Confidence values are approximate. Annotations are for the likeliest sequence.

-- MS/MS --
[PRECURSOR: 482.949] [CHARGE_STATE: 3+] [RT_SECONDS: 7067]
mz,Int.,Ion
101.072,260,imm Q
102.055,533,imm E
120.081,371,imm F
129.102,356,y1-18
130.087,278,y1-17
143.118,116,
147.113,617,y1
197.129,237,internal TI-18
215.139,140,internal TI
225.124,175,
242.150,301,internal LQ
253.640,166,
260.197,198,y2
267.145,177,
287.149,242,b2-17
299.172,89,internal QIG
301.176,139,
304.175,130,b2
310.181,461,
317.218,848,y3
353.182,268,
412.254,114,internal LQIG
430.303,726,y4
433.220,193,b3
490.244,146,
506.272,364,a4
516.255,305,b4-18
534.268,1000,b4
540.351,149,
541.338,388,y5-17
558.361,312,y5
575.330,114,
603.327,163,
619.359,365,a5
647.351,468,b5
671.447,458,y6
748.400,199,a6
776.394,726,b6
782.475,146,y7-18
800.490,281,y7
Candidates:
1) FRETIELQIGLK: very high, 99%
Modified residues: none
Theoretical neutral mass: 1445.8242 Da
Share of listed intensity explained: 84%
Bond coverage: 10 of 11
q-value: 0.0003
Protein: Large ribosomal subunit protein uL1 (rpl-10a, Q9N4I4)
Taxon: Caenorhabditis elegans
Order not shown by the fragments: F1-R2

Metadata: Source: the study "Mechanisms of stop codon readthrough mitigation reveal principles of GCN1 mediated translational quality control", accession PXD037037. Species listed for the study: Caenorhabditis elegans and Homo sapiens. Peptides were generated by digestion with trypsin. Measured on Q Exactive HF (HCD).